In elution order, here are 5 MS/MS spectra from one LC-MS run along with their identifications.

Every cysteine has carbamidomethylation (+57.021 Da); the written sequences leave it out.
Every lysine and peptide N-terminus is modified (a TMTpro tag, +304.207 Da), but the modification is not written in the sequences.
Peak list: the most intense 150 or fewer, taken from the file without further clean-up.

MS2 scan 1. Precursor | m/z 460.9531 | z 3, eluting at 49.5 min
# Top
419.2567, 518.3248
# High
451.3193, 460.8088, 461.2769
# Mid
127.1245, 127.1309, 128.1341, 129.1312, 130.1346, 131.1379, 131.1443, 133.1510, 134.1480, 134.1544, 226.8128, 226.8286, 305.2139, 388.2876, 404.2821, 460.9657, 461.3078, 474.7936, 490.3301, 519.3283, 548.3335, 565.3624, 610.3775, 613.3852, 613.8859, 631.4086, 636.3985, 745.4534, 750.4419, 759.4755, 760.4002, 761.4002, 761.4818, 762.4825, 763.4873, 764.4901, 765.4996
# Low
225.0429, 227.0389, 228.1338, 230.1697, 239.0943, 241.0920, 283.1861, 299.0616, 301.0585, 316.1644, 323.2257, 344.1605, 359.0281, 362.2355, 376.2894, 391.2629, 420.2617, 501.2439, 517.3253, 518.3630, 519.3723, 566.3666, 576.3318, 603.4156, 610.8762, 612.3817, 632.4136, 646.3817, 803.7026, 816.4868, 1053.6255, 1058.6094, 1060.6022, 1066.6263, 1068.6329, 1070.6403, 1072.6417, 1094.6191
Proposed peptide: NVLNANK, probability 99%
PTMs: only the fixed ones | Precursor mass error: -0.5 ppm | Order not fixed by the main ion series: none
Peak identities: 127.12 tag reporter | 127.13 tag reporter | 128.13 tag reporter | 129.13 tag reporter | 130.13 tag reporter | 131.14 tag reporter | 131.14 tag reporter | 133.15 tag reporter | 134.15 tag reporter | 134.15 tag reporter | 228.13 int. LN | 283.19 y2 2+ | 305.21 tag ion | 391.26 a1 | 419.26 b1 | 420.26 b1 isotope | 451.32 y1 | 490.33 a2 | 518.32 b2 | 519.33 b2 isotope | 548.33 y2-NH3 | 565.36 y2 | 566.37 y2 isotope | 603.42 a3 | 631.41 b3 | 632.41 b3 isotope | 636.40 y3 | 745.45 b4 | 750.44 y4 | 816.49 b5

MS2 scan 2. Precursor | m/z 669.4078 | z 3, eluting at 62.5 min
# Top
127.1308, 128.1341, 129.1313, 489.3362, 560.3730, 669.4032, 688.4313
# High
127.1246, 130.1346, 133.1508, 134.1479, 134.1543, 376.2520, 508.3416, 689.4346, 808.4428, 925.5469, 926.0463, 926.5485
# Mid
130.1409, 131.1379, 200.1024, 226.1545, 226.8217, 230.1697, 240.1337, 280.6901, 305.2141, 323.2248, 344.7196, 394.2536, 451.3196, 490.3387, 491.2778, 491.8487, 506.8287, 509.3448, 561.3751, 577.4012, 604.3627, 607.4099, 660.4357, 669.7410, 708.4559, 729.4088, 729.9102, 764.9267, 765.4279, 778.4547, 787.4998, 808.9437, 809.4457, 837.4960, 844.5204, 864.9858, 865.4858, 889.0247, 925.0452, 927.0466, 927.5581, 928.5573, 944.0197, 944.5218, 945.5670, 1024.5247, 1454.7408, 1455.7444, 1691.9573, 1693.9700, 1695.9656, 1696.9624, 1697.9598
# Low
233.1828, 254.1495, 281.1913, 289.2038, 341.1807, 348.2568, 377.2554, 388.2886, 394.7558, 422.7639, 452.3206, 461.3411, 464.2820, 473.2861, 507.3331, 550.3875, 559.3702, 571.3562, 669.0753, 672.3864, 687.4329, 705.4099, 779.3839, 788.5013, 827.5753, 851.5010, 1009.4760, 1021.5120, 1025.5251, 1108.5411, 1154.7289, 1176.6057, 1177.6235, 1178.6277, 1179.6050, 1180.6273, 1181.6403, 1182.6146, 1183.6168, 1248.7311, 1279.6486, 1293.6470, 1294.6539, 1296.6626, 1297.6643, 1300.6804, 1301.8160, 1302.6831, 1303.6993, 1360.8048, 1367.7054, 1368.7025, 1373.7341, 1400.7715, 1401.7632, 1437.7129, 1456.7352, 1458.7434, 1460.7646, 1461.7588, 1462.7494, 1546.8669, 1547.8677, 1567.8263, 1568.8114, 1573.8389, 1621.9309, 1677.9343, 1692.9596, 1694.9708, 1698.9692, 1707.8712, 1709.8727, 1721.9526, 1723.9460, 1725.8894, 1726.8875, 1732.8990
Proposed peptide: GEITFGDKVK, probability 90%
PTMs: only the fixed ones | Precursor mass error: -0.7 ppm | Order not fixed by the main ion series: G1-E2, G6-D7
Peak identities: 127.12 tag reporter | 127.13 tag reporter | 128.13 tag reporter | 129.13 tag reporter | 130.13 tag reporter | 130.14 tag reporter | 131.14 tag reporter | 133.15 tag reporter | 134.15 tag reporter | 134.15 tag reporter | 305.21 tag ion | 451.32 y1 | 452.32 y1 isotope | 491.28 b2 | 491.85 y3 2+ | 550.39 y2 | 604.36 b3 | 669.40 p 3+ | 669.74 p 3+ isotope | 705.41 b4 | 778.45 b9 2+ | 1024.52 b7 | 1025.53 b7 isotope | 1154.73 y5 | 1301.82 y6

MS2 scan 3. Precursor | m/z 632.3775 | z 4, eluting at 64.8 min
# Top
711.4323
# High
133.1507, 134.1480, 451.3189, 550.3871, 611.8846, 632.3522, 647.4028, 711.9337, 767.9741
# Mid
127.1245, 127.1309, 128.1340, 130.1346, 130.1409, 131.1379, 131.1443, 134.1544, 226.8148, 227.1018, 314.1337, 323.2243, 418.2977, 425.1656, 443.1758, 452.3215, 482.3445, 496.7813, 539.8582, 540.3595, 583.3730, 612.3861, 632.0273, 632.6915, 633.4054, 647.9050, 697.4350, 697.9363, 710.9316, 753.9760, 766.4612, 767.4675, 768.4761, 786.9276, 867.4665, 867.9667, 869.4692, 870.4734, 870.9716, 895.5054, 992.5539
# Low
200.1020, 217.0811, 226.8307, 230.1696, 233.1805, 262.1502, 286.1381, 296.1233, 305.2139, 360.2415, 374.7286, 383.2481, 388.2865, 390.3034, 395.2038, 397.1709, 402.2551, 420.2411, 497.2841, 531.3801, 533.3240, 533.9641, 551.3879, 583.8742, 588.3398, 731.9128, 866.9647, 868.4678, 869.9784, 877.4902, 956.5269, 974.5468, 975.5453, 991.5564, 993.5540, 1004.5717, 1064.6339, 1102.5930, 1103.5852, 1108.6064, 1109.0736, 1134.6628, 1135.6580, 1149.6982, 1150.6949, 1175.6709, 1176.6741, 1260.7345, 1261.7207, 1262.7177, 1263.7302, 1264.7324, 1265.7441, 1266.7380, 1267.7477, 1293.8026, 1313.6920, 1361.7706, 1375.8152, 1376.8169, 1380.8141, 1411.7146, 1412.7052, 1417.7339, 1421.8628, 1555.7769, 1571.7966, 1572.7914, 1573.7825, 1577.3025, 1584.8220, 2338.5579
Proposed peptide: LIKDSGAQLPESEVK, probability 99%
PTMs: only the fixed ones | Precursor mass error: -3.1 ppm | Order not fixed by the main ion series: S12-E13
Peak identities: 127.12 tag reporter | 127.13 tag reporter | 128.13 tag reporter | 130.13 tag reporter | 130.14 tag reporter | 131.14 tag reporter | 131.14 tag reporter | 133.15 tag reporter | 134.15 tag reporter | 134.15 tag reporter | 200.10 int. AQ | 217.08 int. ES | 227.10 int. PE | 296.12 int. PES-H2O | 305.21 tag ion | 314.13 int. PES | 374.73 y4-H2O 2+ | 390.30 a1 | 418.30 b1 | 443.18 int. PESE | 451.32 y1 | 452.32 y1 isotope | 482.34 b3 2+ | 496.78 y6 2+ | 497.28 y6 2+ isotope | 531.38 b2 | 539.86 b4 2+ | 540.36 b4 2+ isotope | 550.39 y2 | 551.39 y2 isotope | 583.37 b5 2+ | 583.87 b5 2+ isotope | 611.88 b6 2+ | 612.39 b6 2+ isotope | 647.40 b7 2+ | 647.91 b7 2+ isotope | 711.43 b8 2+ | 711.93 b8 2+ isotope | 766.46 y4 | 767.47 y4 isotope | 767.97 b9 2+ | 768.48 b9 2+ isotope | 877.49 y5-H2O | 895.51 y5 | 974.55 y6-H2O | 975.55 y6-H2O isotope | 992.55 y6 | 993.55 y6 isotope | 1293.80 b7 | 1421.86 b8

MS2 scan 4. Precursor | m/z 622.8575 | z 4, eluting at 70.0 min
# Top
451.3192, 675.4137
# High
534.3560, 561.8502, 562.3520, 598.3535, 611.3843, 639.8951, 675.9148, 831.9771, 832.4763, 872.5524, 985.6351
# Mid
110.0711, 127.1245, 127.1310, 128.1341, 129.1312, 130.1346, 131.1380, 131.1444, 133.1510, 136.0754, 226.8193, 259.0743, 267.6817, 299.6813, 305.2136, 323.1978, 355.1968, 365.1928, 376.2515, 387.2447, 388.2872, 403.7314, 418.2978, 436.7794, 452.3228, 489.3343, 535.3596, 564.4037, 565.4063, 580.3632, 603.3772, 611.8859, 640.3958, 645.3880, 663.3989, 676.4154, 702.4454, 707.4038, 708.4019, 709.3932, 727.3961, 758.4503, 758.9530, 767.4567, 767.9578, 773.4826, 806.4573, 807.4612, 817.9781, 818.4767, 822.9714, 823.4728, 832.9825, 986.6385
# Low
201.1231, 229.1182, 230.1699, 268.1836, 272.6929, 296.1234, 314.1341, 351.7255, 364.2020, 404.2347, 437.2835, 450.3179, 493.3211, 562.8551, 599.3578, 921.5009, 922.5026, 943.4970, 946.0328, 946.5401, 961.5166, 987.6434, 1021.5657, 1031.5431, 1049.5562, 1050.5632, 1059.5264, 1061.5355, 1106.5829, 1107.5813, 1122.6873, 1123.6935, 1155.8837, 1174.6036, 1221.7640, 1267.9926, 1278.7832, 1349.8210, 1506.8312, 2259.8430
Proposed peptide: LAGGVAVIHVGAPSEVEM[Oxidation]K, probability 99%
PTMs: oxidation on M18 | Precursor mass error: -0.3 ppm | Order not fixed by the main ion series: P13-S14
Peak identities: 110.07 H immonium | 127.12 tag reporter | 127.13 tag reporter | 128.13 tag reporter | 129.13 tag reporter | 130.13 tag reporter | 131.14 tag reporter | 131.14 tag reporter | 133.15 tag reporter | 201.12 int. EV-CO | 229.12 int. EV | 267.68 y2-CH4SO 2+ | 268.18 y2-CH4SO 2+ isotope | 296.12 int. PSE-H2O | 299.68 y2 2+ | 305.21 tag ion | 314.13 int. PSE | 355.20 y3-H2O 2+ | 364.20 y3 2+ | 365.19 int. HVGA | 418.30 b1 | 451.32 y1 | 452.32 y1 isotope | 489.33 b2 | 534.36 y2-CH4SO | 535.36 y2-CH4SO isotope | 561.85 b9 2+ | 562.35 b9 2+ isotope | 562.86 b9 2+ 2nd isotope | 598.35 y2 | 599.36 y2 isotope | 603.38 b4 | 611.38 b10 2+ | 611.89 b10 2+ isotope | 639.90 b11 2+ | 640.40 b11 2+ isotope | 663.40 y3-CH4SO | 675.41 b12 2+ | 675.91 b12 2+ isotope | 676.42 b12 2+ 2nd isotope | 702.45 b5 | 709.39 y3-H2O | 727.40 y3 | 758.45 b14-H2O 2+ | 758.95 b14-H2O 2+ isotope | 767.46 b14 2+ | 767.96 b14 2+ isotope | 773.48 b6 | 822.97 b15-H2O 2+ | 823.47 b15-H2O 2+ isotope | 831.98 b15 2+ | 832.48 b15 2+ isotope | 832.98 b15 2+ 2nd isotope | 872.55 b7 | 946.03 b17 2+ | 946.54 b17 2+ isotope | 985.64 b8 | 986.64 b8 isotope | 987.64 b8 2nd isotope | 1122.69 b9 | 1123.69 b9 isotope | 1221.76 b10 | 1278.78 b11 | 1349.82 b12

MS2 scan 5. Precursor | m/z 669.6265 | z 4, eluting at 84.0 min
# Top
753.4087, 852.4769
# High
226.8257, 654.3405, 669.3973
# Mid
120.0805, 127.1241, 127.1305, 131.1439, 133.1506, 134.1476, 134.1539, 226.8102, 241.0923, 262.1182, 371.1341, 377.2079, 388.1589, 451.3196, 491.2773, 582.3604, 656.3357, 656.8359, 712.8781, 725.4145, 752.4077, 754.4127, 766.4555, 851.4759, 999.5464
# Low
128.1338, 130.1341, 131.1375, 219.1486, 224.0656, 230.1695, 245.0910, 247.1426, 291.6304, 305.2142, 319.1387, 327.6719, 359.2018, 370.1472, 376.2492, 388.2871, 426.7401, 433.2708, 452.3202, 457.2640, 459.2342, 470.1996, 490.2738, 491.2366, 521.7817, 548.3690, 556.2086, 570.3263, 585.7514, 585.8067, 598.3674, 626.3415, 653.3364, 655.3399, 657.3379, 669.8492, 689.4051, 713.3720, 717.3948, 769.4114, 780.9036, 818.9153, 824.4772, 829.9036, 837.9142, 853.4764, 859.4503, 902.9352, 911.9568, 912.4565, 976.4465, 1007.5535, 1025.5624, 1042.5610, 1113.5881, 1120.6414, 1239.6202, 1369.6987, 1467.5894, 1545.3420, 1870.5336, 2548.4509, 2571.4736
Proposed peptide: QHFPVEPGDLLLTGTPAGVGPIR, probability 99%
PTMs: only the fixed ones | Precursor mass error: +0.1 ppm | Order not fixed by the main ion series: P4-V5, P7-D9, T13-T15, P16-A17, G18-R23
Peak identities: 120.08 F immonium | 127.12 tag reporter | 127.13 tag reporter | 128.13 tag reporter | 130.13 tag reporter | 131.14 tag reporter | 131.14 tag reporter | 133.15 tag reporter | 134.15 tag reporter | 134.15 tag reporter | 305.21 tag ion | 359.20 b3 2+ | 433.27 b1 | 457.26 b5 2+ | 521.78 b6 2+ | 570.33 b2 | 598.37 y6 | 656.34 b9 2+ | 656.84 b9 2+ isotope | 657.34 b9 2+ 2nd isotope | 689.41 a3 | 712.88 b10 2+ | 717.39 b3 | 766.46 y8 | 769.41 b11 2+ | 1007.55 y11-H2O | 1025.56 y11 | 1042.56 b6 | 1113.59 y22-NH3 2+ | 1120.64 y12-H2O

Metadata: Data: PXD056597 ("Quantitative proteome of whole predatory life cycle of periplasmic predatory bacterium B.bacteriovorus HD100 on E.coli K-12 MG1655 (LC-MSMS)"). The sample derives from Bdellovibrio bacteriovorus HD100. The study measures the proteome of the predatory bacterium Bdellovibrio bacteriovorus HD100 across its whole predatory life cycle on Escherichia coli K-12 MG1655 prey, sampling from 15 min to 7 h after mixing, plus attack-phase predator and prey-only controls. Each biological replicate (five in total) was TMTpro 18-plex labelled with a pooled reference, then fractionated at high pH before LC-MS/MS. Recorded for this sample: strain: HD100 and K-12 MG1655; material: cell pellet; genotype: wild type; medium: Ca/HEPES buffer. Digestion: trypsin. The data come from Orbitrap Fusion Lumos.